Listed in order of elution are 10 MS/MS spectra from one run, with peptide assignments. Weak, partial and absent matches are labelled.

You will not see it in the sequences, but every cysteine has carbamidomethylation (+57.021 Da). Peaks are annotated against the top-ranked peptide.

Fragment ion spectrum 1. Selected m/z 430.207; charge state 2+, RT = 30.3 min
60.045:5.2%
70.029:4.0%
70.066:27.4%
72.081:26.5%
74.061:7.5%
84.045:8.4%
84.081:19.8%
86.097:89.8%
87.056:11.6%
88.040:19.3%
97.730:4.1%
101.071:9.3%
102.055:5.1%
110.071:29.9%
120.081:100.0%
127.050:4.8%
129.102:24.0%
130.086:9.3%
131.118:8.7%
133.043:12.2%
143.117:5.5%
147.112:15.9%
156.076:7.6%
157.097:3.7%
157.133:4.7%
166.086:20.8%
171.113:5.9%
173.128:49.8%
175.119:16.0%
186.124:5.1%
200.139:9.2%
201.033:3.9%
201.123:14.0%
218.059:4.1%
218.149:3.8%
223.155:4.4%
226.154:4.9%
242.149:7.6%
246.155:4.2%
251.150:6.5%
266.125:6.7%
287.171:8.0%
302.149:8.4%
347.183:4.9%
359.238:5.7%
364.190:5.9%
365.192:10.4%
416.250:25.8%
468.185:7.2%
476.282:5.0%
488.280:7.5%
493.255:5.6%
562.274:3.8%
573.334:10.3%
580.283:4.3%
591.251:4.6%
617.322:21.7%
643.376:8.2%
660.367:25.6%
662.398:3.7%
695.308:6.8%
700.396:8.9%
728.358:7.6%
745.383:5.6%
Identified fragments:
166.09,y1 +F
365.19,b3 +NLH
493.26,b4 +Q
580.28,b5 +S
347.18,b3-H2O
562.27,b5-H2O
87.06,a1
200.14,a2
60.05,immonium S
84.05,immonium Q-NH3
86.10,immonium L/I
101.07,immonium Q
110.07,immonium H
120.08,immonium F
Peptide call: NLHQSNF
Posterior probability: 30%

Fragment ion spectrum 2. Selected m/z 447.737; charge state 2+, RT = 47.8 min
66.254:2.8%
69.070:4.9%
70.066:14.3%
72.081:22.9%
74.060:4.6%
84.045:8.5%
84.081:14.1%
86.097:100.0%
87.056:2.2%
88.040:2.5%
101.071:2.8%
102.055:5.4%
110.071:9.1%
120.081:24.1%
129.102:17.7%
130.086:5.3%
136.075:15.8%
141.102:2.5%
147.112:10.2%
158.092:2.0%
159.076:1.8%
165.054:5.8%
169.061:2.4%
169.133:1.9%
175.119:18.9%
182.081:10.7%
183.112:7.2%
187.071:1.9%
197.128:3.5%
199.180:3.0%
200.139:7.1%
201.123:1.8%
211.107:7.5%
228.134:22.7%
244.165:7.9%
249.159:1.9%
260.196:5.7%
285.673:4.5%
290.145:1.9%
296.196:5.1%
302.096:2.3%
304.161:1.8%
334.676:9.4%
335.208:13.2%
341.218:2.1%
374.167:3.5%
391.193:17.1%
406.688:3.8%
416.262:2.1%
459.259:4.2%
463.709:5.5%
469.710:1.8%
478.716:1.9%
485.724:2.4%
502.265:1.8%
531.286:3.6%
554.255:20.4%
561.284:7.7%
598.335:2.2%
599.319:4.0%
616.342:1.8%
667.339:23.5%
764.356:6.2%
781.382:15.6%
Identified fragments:
175.12,y1 +R
290.15,y2 +D
391.19,y3 +T
554.26,y4 +Y
667.34,y5 +L
781.38,y6 +N
228.13,b2 +IN
341.22,b3 +L
158.09,y1-NH3
374.17,y3-NH3
764.36,y6-NH3
211.11,b2-NH3
200.14,a2
74.06,immonium T
86.10,immonium L/I
87.06,immonium N
88.04,immonium D
136.08,immonium Y
Peptide call: INLYTDR
Posterior probability: 99%

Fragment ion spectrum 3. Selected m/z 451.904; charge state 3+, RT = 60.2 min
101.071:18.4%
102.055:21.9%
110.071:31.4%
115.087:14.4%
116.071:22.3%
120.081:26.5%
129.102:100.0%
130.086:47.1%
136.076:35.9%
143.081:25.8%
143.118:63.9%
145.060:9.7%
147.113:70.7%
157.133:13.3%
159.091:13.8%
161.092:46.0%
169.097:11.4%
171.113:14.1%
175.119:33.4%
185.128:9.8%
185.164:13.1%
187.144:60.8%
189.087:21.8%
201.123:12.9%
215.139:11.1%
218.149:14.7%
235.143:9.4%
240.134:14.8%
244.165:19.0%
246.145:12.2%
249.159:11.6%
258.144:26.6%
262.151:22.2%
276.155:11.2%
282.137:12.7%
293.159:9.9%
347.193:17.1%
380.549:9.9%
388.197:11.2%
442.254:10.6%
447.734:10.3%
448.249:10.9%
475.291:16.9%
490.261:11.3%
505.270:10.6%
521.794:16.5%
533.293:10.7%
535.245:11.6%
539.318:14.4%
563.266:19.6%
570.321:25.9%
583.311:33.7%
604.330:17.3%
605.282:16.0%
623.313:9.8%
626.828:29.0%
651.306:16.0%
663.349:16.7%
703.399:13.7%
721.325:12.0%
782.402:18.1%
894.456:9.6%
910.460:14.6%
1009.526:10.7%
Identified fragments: no assignments
Peptide call: none found

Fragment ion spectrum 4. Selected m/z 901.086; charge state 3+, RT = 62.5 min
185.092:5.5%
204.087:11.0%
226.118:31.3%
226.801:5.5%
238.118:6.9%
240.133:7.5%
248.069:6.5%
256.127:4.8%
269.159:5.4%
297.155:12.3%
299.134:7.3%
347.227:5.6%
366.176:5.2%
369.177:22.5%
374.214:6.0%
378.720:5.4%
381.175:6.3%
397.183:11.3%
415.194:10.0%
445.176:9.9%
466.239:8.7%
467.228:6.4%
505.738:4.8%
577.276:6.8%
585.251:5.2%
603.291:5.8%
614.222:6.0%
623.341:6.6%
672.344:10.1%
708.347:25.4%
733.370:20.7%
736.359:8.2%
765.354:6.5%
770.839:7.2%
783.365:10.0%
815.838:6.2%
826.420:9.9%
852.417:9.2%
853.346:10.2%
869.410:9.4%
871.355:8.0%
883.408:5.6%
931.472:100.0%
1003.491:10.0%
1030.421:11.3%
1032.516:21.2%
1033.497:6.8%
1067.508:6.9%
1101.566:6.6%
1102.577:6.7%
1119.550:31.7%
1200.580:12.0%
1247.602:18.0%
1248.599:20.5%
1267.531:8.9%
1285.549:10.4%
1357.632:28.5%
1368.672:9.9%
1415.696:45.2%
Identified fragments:
347.23,y3 +LSK
577.28,y5 +DD
733.37,y7 +GV
931.47,y9 +PT
466.24,y9++
1032.52,y10 +T
1119.55,y11 +S
1247.60,y13 +GA
1415.70,y15 +PA
708.35,y15++
415.19,b6
783.37,b10
1030.42,b12 +SC
1285.55,b15 +PSA
397.18,b6-H2O
765.35,b10-H2O
1267.53,b15-H2O
185.09,int. PS
226.12,int. PAG
238.12,int. SAP-H2O
240.13,int. APA
248.07,int. SC
256.13,int. SAP
297.16,int. APAG
369.18,int. PAAE
585.25,int. PTGVDD
1248.60,y13 13C
Peptide call: AAGGSAPAAESCPSAPAGASTPTGVDDLSK isolated at M+1
Posterior probability: 90%

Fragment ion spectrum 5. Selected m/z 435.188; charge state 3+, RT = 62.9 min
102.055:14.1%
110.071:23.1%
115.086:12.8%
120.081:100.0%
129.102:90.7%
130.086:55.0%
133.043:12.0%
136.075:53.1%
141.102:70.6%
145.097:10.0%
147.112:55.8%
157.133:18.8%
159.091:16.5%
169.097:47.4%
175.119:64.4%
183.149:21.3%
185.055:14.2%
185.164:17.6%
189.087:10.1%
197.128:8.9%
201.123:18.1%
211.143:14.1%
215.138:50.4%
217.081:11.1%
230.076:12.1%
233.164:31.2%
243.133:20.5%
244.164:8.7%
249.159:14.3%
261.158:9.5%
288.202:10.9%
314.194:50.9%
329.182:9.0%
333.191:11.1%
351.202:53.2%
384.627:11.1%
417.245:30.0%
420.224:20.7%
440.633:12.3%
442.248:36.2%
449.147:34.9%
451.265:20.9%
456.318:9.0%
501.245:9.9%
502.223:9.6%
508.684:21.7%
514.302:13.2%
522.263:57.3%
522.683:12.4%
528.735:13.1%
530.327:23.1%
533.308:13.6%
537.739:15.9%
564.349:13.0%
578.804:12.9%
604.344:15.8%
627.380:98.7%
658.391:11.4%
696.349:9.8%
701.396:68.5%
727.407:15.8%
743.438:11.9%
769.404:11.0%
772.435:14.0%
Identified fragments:
147.11,y1 +K
502.22,y9++
537.74,y10++ +A
230.08,b2 +DN
129.10,y1-H2O
130.09,y1-NH3
528.74,y10-H2O++
102.06,immonium E
120.08,immonium F
Peptide call: DNAGAATEEFIK, carrying a calcium ion in place of two protons (+37.947 Da) at an undetermined site
Posterior probability: 40%

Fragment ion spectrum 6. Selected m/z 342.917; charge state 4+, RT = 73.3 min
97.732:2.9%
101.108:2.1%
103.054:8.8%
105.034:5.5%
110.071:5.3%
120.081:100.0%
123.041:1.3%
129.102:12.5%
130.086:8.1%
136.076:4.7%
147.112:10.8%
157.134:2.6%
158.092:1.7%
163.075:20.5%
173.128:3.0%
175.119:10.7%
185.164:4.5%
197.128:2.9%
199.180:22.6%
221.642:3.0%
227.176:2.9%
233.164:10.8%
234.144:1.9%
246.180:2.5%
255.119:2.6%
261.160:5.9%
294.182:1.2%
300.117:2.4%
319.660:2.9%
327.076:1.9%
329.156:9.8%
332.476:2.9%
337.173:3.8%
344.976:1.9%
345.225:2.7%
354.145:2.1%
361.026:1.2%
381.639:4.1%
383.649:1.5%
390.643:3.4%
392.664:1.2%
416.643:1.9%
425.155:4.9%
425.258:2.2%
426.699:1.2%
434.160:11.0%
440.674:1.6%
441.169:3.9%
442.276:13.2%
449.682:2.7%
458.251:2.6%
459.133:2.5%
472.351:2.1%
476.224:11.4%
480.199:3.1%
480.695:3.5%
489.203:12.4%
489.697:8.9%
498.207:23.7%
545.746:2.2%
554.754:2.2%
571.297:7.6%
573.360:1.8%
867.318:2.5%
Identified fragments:
147.11,y1 +K
234.14,y2 +S
392.66,y7++
449.68,y8++ +N
498.21,y9++ +P
554.75,y10++ +I
261.16,b2 +FL
129.10,y1-H2O
130.09,y1-NH3
440.67,y8-H2O++
441.17,y8-NH3++
489.20,y9-H2O++
489.70,y9-NH3++
545.75,y10-H2O++
233.16,a2
199.18,int. LI-CO
227.18,int. LI
101.11,immonium K
120.08,immonium F
Peptide call: FLIPNASQPESK + a calcium ion in place of two protons (+37.947 Da) (site open)
Posterior probability: 90%

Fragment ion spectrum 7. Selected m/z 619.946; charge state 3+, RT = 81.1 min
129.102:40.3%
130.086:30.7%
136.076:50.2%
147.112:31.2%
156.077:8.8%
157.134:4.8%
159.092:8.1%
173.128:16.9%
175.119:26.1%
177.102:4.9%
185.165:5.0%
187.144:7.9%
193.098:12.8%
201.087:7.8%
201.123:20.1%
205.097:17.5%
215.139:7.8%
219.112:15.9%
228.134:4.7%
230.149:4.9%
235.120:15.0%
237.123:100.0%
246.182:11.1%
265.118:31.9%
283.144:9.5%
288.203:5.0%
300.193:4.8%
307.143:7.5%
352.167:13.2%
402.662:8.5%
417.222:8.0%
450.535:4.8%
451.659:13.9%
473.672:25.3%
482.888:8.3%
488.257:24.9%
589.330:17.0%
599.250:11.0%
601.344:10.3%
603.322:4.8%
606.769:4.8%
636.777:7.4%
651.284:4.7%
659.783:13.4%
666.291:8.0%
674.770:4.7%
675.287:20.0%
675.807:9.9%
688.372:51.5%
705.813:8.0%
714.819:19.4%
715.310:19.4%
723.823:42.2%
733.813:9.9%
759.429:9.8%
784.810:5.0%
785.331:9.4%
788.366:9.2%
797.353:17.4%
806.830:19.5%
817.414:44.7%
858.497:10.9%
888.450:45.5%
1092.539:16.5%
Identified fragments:
147.11,y1 +K
246.18,y2 +V
589.33,y6
606.77,y11++
675.29,y12++ +H
723.82,y13++ +P
482.89,y13+++
797.35,y14++ +F
265.12,b2 +TY
473.67,b7++
806.83,b14++
129.10,y1-H2O
130.09,y1-NH3
666.29,y12-H2O++
714.82,y13-H2O++
715.31,y13-NH3++
237.12,a2
228.13,int. QV
235.12,int. PH
136.08,immonium Y
Peptide call: TYFPHFDVSHGSAQVK and a calcium ion in place of two protons (+37.947 Da), position not fixed by the fragments
Posterior probability: 90%

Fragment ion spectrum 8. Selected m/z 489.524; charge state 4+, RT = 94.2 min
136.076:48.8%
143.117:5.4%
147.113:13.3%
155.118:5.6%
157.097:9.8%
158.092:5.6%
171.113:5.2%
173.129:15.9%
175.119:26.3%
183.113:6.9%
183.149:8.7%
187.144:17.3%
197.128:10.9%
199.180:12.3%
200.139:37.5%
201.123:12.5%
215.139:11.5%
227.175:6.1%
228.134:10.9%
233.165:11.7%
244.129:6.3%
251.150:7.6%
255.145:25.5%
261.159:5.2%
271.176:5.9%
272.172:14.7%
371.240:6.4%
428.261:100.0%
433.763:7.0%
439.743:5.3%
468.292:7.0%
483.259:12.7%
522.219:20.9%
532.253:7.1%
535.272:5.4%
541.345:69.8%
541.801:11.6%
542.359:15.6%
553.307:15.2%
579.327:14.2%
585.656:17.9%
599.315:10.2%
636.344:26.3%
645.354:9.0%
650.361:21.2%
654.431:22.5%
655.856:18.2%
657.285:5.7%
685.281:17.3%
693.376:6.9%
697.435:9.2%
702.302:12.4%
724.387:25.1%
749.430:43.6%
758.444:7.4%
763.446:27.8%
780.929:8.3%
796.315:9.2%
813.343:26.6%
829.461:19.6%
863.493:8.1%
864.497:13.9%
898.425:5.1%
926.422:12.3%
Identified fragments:
175.12,y1 +R
371.24,y3 +PV
468.29,y4 +P
433.76,y7++ +LER
541.80,y9++ +SE
599.32,y10++ +D
655.86,y11++ +L
724.39,y12++ +H
483.26,y12+++
780.93,y13++ +I
829.46,y14++ +P
553.31,y14+++
585.66,y15+++ +P
201.12,b2 +IS
158.09,y1-NH3
183.11,b2-H2O
173.13,a2
Peptide call: ISPPIHLDSELERPPVR
Posterior probability: 98%

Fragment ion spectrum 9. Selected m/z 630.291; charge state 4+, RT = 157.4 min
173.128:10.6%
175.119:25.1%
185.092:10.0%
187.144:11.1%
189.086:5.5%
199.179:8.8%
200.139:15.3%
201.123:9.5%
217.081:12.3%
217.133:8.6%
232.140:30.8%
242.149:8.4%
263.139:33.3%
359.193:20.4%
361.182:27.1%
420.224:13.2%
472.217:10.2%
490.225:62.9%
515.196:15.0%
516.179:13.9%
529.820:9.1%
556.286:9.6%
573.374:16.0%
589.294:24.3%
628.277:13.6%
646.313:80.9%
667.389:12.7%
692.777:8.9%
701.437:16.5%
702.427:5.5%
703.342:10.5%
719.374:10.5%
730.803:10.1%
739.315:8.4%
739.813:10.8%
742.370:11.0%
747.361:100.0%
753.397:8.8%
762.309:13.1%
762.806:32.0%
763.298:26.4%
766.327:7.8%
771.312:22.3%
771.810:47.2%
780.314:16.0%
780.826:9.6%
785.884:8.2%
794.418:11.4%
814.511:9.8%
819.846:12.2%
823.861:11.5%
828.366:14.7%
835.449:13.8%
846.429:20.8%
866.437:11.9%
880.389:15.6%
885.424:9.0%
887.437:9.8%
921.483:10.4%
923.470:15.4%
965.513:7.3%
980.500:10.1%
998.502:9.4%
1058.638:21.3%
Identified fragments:
175.12,y1 +R
232.14,y2 +G
361.18,y3 +E
490.23,y4 +E
589.29,y5 +V
646.31,y6 +G
747.36,y7 +T
846.43,y8 +V
880.39,y16++
472.22,y4-H2O
515.20,b5-H2O
516.18,b5-NH3
628.28,b6-H2O
173.13,int. SI-CO
201.12,int. SI
Peptide call: QAADM(+15.99)ILLDDNFASIVTGVEEGR and a calcium ion in place of two protons (+37.947 Da), position not fixed by the fragments
Posterior probability: 40%

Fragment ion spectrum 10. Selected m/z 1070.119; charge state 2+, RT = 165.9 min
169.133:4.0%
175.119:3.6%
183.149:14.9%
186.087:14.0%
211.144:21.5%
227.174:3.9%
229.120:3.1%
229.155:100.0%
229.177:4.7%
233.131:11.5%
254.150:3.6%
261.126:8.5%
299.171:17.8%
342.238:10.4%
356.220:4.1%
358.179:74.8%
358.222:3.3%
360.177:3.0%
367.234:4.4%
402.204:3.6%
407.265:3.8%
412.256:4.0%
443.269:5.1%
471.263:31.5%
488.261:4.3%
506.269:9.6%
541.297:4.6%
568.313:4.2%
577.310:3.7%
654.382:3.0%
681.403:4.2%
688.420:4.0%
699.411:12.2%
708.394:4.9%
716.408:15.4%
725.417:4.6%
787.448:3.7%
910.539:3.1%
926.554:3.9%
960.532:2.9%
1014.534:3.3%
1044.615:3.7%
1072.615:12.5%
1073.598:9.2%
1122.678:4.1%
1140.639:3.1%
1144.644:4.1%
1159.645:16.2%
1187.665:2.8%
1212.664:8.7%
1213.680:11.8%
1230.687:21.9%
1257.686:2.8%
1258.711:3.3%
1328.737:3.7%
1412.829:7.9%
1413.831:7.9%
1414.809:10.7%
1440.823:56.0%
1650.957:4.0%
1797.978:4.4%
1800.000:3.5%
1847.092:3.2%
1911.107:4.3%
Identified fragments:
229.16,y2 +PL
342.24,y3 +L
699.41,y6 +PIM(+15.99)
1414.81,y13
186.09,b2 +AN
299.17,b3 +L
412.26,b4 +L
541.30,b5 +E
654.38,b6 +I
725.42,b7 +A
1072.62,b10 +PHL
1159.65,b11 +S
1230.69,b12 +A
1440.82,b14 +PL
1650.96,b16 +PI
1797.98,b17 +M(+15.99)
211.14,y2-H2O
471.26,y4-H2O
708.39,b7-NH3
1212.66,b12-H2O
1044.62,a10
1412.83,a14
227.17,int. LL
233.13,int. IM(+15.99)-CO
261.13,int. IM(+15.99)
356.22,int. LLE
358.18,int. PIM(+15.99)
506.27,int. PHLSA
568.31,int. PLPIM(+15.99)
681.40,int. PLPIM(+15.99)L
1413.83,a14 13C
Peptide call: ANLLEIAPHLSAPLPIM(+15.99)LPL
Posterior probability: 99%

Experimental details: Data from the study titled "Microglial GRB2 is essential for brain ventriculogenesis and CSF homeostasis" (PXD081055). Sample organism: Mus musculus. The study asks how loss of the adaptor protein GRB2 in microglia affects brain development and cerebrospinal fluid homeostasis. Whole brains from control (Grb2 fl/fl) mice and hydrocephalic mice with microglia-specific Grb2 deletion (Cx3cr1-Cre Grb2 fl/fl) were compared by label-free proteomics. Conditions of this sample: material: whole brain; genotype: wild type (Grb2 fl/fl control). The peptides come from proteins digested with trypsin. Fragment spectra were generated by HCD and measured on Q Exactive Plus.